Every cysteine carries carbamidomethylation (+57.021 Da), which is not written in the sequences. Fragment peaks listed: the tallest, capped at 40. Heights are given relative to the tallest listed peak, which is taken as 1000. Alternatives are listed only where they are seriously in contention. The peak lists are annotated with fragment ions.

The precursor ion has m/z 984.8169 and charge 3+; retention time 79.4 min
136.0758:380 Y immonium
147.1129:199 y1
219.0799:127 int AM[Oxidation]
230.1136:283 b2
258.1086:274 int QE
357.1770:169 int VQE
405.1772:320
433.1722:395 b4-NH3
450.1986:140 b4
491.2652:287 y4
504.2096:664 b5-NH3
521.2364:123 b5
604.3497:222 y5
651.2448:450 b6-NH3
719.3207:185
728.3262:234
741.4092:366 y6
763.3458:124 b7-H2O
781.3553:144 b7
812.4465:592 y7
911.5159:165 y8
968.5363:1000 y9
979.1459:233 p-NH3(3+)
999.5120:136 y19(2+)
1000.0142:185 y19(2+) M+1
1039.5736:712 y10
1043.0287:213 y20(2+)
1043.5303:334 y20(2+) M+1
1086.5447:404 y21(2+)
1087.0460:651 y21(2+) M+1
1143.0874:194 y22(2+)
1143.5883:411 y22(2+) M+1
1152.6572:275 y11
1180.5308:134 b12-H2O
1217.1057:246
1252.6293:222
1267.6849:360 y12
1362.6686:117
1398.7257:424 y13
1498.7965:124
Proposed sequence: QTGYAM[Oxidation]LSSGSVQEVMDLAGVAHLCAIK (99%)
Modifications: oxidation on M6
Chemical formula: C125H206N34O42S3
Explained intensity: 88%
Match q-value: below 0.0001
Protein: Pyruvate-ferredoxin/flavodoxin oxidoreductase (por, A0AA86AQI5)
Location: 135-162
Observed mass: 2951.429 Da

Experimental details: Species in the dataset: Sulfurospirillum multivorans and Sulfurospirillum cavolei NBRC 109482. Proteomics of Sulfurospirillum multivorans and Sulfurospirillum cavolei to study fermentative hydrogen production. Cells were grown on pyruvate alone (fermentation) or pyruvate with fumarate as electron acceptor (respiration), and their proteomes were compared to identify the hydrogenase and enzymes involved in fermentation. Recorded for this sample: material: cells; extract: crude extract, short SDS gel cleanup. Digested with trypsin. Fragmentation by HCD; spectra measured on Orbitrap Fusion.